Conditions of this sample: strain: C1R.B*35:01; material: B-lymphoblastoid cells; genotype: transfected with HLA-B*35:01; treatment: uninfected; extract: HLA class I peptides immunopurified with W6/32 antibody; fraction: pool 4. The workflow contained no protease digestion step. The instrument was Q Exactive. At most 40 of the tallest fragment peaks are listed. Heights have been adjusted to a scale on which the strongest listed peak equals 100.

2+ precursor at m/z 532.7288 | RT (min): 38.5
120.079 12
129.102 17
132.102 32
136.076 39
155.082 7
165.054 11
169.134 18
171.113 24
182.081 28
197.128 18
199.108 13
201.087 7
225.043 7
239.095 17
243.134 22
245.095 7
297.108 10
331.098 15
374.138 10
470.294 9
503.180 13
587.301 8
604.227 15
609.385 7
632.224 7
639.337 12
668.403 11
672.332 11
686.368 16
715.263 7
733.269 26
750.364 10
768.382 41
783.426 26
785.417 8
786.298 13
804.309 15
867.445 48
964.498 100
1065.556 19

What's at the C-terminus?
Residue: leucine or isoleucine (L/I).

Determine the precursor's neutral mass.
1063.443 Da; that is (m/z − 1.00728) times 2.

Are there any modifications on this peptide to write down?
Yes. Reportable: oxidation on M3.

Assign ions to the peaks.
132.102: y1, 733.269: b6, 171.113: a2, 243.134: y2-18, 804.309: b7, 604.227: b5, 199.108: b2, 786.298: b7-18, 503.180: internal PM[+15.9949]EE, 374.138: internal PM[+15.9949]E, 715.263: b6-18, 632.224: internal PM[+15.9949]EEE

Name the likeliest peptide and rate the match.
TPM[+15.9949]EEEAEL
Match confidence: 99%